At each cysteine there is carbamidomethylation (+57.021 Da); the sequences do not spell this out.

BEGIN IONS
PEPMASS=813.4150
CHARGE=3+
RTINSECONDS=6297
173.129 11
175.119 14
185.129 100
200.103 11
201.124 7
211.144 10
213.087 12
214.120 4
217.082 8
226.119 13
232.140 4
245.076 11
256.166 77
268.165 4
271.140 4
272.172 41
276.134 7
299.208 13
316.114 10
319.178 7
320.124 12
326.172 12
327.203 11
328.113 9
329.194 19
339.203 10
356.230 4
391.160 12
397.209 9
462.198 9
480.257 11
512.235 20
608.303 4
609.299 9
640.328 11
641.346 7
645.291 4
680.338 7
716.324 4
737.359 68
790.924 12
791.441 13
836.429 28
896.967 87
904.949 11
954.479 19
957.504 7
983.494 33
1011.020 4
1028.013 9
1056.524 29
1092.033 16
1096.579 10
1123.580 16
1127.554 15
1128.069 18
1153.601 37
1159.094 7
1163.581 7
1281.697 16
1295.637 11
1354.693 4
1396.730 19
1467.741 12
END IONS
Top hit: LAAAGFDPDLADKGLFVGAETFGR, probability 99%
PTMs: none; Bonds covered: 19 of 23; Taxon: Paracoccus denitrificans; Observed mass: 2437.223 Da
Annotated peaks:
- 175.119: y1
- 232.140: y2
- 480.257: y4
- 609.299: y5
- 680.338: y6
- 737.359: y7
- 836.429: y8
- 983.494: y9
- 1096.579: y10
- 1153.601: y11
- 1281.697: y12
- 641.346: y12^2
- 1396.730: y13
- 790.924: y15^2
- 896.967: y17^2
- 954.479: y18^2
- 1028.013: y19^2
- 1056.524: y20^2
- 1092.033: y21^2
- 1127.554: y22^2
- 185.129: b2
- 256.166: b3
- 327.203: b4
- 299.208: a4
- 200.103: internal AAG
- 213.087: internal DP
- 214.120: internal AAA
- 271.140: internal AAAG
- 276.134: internal AGF
- 320.124: internal GFD
- 326.172: internal PDL
- 328.113: internal DPD
- 391.160: internal AGFD
- 397.209: internal PDLA
- 512.235: internal PDLAD
- 640.328: internal PDLADK

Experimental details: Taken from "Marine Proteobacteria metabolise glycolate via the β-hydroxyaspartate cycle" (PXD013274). Organism(s): Paracoccus denitrificans PD1222. Experimental condition: strain: PD1222; material: cells; time: mid-exponential phase; extract: SDS lysate, tryptic peptides (SP3). The sample was digested using trypsin. The instrument was Q Exactive.